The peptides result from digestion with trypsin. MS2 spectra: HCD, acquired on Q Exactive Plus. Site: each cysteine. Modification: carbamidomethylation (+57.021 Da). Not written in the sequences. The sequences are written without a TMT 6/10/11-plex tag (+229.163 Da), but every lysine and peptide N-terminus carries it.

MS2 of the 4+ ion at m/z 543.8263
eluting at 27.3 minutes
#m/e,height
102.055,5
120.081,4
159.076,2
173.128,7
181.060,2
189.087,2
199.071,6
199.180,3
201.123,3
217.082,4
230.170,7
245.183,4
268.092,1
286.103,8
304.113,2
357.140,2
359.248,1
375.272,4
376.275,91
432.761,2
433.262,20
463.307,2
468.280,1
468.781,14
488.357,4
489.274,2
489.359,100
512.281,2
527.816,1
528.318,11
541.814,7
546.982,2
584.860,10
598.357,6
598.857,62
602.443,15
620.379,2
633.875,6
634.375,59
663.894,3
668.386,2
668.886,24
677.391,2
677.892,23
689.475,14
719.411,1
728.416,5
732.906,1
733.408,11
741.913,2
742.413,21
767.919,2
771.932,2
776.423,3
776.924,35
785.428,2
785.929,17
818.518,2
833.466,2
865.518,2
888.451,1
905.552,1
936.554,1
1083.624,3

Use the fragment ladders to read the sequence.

The precursor ion at m/z 543.8263 carries charge 4+, so its neutral mass is 2171.276 Da.

With water plus a proton (19.018) as the starting point, the y ladder from the C-terminus reads:
y1 376.275: +357.257 = K(+229.16)
y2 489.359: +113.084 = L/I
y3 602.443: +113.084 = L/I
y4 689.475: +87.032 = S
y5 818.518: +129.043 = E
y6 905.552: +87.034 = S
Subtract the last y ion from the whole peptide (MH+): 1266.73 = a gap of unknown composition

b ladder, read from the N-terminal end, beginning with a proton (1.007):
b(n) 865.518: +864.511 = a gap of unknown composition
b(n) 936.554: +71.036 = A
b(n) 1083.624: +147.070 = F

The complement of y 905.552 lies 184.11 from b 1083.624: a gap that may be A + L/I (this step gives no order)

Result: [864.511]AF[184.11]SESLLK, incomplete where a mass is shown. I and L are not distinguished.

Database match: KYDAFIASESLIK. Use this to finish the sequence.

(+229.16)-K(+229.16)YD accounts for the 864.511 gap (calc. 864.511).
IA accounts for the 184.11 gap (calc. 184.121).
Total: 2171.281 Da calculated, 2171.276 Da from the precursor.

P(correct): 0.99
Interpreted peaks: 376.28 y1 +K, 489.36 y2 +I, 245.18 y2++, 602.44 y3 +L, 689.48 y4 +S, 818.52 y5 +E, 905.55 y6 +S, 865.52 b3 +KYD, 433.26 b3++, 936.55 b4 +A, 468.78 b4++, 1083.62 b5 +F, 598.86 b6++ +I, 634.38 b7++ +A, 677.89 b8++ +S, 742.41 b9++ +E, 785.93 b10++ +S, 359.25 y1-NH3, 668.89 b8-H2O++, 733.41 b9-H2O++, 776.92 b10-H2O++, 833.47 b11-H2O++, 159.08 AS internal, 173.13 SL-CO internal, 189.09 SE-CO internal, 199.07 SE-H2O internal, 201.12 SL internal, 217.08 SE internal, 286.10 SES-H2O internal, 304.11 SES internal, 102.06 imm E, 120.08 imm F, 230.17 tag ion